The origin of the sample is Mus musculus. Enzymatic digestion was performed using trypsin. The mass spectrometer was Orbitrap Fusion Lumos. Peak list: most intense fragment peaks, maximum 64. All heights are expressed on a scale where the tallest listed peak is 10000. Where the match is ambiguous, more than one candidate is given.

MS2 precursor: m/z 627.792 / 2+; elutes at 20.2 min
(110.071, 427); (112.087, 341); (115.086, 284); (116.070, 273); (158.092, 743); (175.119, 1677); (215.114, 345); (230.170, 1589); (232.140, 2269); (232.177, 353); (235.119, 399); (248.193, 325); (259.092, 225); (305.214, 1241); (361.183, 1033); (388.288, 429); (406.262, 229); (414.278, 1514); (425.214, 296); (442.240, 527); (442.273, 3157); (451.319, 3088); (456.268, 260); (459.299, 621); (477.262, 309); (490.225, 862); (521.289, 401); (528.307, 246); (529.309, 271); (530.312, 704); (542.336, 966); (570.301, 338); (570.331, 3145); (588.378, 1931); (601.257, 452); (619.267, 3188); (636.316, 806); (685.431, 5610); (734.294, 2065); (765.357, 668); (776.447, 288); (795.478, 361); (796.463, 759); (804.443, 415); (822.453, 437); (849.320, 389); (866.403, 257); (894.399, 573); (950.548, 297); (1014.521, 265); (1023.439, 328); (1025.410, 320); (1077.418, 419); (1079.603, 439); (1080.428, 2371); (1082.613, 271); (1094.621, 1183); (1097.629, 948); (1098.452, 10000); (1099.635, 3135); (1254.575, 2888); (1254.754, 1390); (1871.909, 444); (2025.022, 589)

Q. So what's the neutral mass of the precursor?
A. Mass (neutral) 1253.569 Da, computed as (m/z − 1.00728) × 2.

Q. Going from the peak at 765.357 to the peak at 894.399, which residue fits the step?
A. The gap amounts to 129.042; the matching residue is glutamate (E) at residue mass 129.043.

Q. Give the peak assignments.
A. 175.119 -> y1; 232.140 -> y2; 361.183 -> y3; 490.225 -> y4; 619.267 -> y5; 734.294 -> y6; 849.320 -> y7; 406.262 -> b1; 521.289 -> b2; 636.316 -> b3; 765.357 -> b4; 894.399 -> b5; 1023.439 -> b6; 158.092 -> y1-NH3; 215.114 -> y2-NH3; 601.257 -> y5-H2O; 866.403 -> a5; 1254.575 -> prec; 112.087 -> Imm-R-NH3; 305.214 -> intact tag

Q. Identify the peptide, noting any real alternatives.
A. [TMTpro]-TDDEEEGR (confidence 0.99)

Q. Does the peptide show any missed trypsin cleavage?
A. No missed sites.

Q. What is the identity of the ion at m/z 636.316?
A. The ion observed at m/z 636.316 is b3. It represents the first 3 residues (TDD), charge 1+.

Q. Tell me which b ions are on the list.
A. b1, b2, b3, b4, b5 and b6.